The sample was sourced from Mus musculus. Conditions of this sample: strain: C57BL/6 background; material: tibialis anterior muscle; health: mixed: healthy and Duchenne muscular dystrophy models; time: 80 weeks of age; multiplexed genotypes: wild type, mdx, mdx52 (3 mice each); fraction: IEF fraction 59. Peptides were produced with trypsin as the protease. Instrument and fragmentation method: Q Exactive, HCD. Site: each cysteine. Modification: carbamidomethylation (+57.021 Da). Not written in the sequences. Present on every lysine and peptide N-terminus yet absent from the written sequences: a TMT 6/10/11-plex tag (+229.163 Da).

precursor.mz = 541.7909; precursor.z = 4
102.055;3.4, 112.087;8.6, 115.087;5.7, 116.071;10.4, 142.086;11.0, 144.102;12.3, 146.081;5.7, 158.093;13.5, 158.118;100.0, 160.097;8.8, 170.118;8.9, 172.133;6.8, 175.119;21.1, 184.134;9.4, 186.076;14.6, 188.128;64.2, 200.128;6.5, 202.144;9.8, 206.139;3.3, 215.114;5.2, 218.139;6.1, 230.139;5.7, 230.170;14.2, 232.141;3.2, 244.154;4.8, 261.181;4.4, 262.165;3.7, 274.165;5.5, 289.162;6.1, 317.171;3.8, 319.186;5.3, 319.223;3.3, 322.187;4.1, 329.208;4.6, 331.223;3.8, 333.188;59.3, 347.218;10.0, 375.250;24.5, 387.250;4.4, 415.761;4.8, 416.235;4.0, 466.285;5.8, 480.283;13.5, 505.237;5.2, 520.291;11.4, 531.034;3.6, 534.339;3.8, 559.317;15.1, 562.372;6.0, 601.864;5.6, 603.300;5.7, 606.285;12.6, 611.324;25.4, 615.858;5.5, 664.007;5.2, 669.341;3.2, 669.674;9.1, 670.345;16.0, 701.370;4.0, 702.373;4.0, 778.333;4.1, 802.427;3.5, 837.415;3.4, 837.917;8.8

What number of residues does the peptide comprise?
The peptide is 17 residues long.

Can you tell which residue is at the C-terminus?
It is arginine (R).

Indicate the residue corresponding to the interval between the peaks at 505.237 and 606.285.
Observed 101.048, residue mass 101.048, matched to threonine (T).

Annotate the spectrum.
y1 175.119
y2 232.141
y3 333.188
y5 505.237
y6 606.285
y8 778.333
y12++ 603.300
b2 416.235
b3++ 387.250
b4++ 415.761
b5++ 480.283
b7++ 559.317
b8++ 615.858
b11+++ 520.291
b14+++ 611.324
b16+++ 664.007
y1-NH3 158.093
y2-NH3 215.114
immonium E 102.055
immonium R-NH3 112.087
cleaved tag 230.170

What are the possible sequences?
GEKGETGLRGDTGN(+0.98)TGR
Reliability: 99%

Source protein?
Collagen alpha-2(I) chain (Col1a2, Q01149), residues 661 to 677.

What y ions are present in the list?
y1, y2, y3, y5, y6, y8 and y12.

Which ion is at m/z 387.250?
The ion b3++ gives the peak at m/z 387.250; it corresponds to the first 3 residues (GEK), charge 2+.